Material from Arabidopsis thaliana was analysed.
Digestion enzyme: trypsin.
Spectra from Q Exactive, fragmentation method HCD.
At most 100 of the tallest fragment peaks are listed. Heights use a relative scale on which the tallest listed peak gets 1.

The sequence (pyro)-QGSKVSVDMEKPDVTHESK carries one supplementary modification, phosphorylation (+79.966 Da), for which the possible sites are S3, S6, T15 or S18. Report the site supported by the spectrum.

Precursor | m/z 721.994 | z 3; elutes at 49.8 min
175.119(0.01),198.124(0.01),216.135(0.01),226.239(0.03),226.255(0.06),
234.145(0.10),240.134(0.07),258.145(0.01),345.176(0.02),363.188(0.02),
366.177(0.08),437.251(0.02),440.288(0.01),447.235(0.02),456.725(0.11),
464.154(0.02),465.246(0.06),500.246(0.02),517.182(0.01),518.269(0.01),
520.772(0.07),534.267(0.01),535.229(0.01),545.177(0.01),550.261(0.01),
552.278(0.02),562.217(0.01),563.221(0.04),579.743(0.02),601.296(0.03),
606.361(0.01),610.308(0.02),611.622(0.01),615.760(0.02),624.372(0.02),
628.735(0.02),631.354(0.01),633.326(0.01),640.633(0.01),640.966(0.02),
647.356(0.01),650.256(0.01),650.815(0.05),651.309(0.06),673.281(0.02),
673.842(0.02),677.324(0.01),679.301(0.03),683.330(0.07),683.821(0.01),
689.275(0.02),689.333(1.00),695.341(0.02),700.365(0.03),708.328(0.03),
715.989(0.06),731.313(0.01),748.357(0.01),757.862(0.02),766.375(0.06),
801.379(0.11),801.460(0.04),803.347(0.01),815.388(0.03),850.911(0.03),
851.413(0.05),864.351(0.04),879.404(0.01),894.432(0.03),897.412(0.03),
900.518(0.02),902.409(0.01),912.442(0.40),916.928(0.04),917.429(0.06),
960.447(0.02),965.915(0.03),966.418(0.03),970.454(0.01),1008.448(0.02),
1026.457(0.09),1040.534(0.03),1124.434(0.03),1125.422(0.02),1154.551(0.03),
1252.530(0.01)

Site assignment: S3 ((pyro)-QGS(ph)KVSVDMEKPDVTHESK). What is seen for b5+ at 563.221, y14++ at 801.379 and y15++ at 850.911 fits S3 and does not fit S6. The site that agrees with y8++ at 456.725, y14++ at 801.379 and y8+ at 912.442 is S3 and not T15. For y8++ at 456.725, y14++ at 801.379 and y8+ at 912.442, S3 gives a match and placement on S18 gives none.

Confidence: very high
Labelled peaks: precursor-H3PO4+++ at 689.333; y8+ at 912.442; y14++ at 801.379; y8++ at 456.725; y2+ at 234.145; b10-H3PO4+ at 1026.457; b4-H3PO4+ at 366.177; y9++ at 520.772; int(EK-H2O) at 240.134; y6-NH3+ at 683.330; b8-H3PO4+ at 766.375; precursor-H2O+++ at 715.989; b17-H3PO4++ isotope at 917.429; b5-H3PO4+ at 465.246; y11++ at 650.815; y15++ isotope at 851.413; b8+ at 864.351; b5+ at 563.221; b17-H3PO4++ at 916.928; y6+ at 700.365; int(PDVTHE) at 679.301; b10+ at 1124.434; y8-H2O+ at 894.432; b17++ isotope at 966.418; y12++ at 708.328; y15++ at 850.911; y5+ at 601.296; b11-H3PO4+ at 1154.551; y7+ at 815.388; y9+ at 1040.534; b9-H3PO4+ at 897.412; b17++ at 965.915; b4+ at 464.154; y4+ at 500.246; y13++ at 757.862; y3-H2O+ at 345.176; b18-H3PO4++ at 960.447; y3+ at 363.188; b6-H3PO4+ at 552.278; y16+++ at 610.308; y2-H2O+ at 216.135; b13-H3PO4++ at 683.821; int(EK) at 258.145; a5+ at 535.229; b11+ at 1252.530; b6+ at 650.256; int(PDVTH) at 550.261; b7-H2O+ at 731.313